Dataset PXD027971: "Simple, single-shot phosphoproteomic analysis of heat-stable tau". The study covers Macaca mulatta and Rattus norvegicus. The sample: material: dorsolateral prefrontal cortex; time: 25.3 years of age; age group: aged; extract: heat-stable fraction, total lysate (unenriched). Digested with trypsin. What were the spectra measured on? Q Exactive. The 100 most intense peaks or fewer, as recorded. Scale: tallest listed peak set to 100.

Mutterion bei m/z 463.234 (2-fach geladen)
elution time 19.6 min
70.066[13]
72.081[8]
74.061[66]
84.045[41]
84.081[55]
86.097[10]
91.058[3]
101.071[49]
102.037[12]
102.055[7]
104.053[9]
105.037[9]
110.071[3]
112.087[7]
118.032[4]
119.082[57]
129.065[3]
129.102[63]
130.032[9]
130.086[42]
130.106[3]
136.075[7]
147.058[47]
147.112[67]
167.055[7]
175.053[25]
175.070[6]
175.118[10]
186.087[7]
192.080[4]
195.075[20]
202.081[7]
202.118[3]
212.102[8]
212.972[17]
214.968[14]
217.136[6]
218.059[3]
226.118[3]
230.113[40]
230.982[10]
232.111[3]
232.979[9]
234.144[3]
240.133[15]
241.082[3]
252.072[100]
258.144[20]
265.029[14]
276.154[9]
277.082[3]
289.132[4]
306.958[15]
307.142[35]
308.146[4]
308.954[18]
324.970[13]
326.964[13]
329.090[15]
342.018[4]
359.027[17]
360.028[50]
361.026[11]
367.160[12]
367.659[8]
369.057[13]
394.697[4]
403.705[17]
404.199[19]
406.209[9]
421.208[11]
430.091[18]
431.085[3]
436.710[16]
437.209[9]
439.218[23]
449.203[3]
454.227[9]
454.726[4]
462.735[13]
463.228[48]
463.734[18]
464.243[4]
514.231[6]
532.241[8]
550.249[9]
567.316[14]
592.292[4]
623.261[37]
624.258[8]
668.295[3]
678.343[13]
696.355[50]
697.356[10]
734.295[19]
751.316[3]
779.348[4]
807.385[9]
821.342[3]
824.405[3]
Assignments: 74.061 a1 | 84.045 immonium E-H2O | 84.081 immonium K-NH3 | 101.071 immonium Q | 102.055 immonium E | 129.102 y1-H2O | 130.086 y1-NH3 | 130.106 y1-H2O iso1 | 136.075 immonium Y | 147.112 y1 | 202.118 a2 | 212.102 b2-H2O | 230.113 b2 | 258.144 y2-H2O | 276.154 y2 | 403.705 y6-H2O++ | 404.199 y6-NH3++ | 421.208 y3-H2O | 439.218 y3 | 454.227 p-H2O++ | 454.726 p-H2O++ iso1 | 550.249 internal EKYE | 567.316 y4 | 678.343 y5-H2O | 696.355 y5 | 697.356 y5 iso1 | 779.348 b6 | 807.385 y6-NH3 | 824.405 y6
Best hit: TQEKYEK - 99%
Molecular formula: C40H64N10O15
Backbone bonds with an ion: 6 of 6
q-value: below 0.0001
Measured neutral mass: 924.453 Da
Residues the ladder does not order: none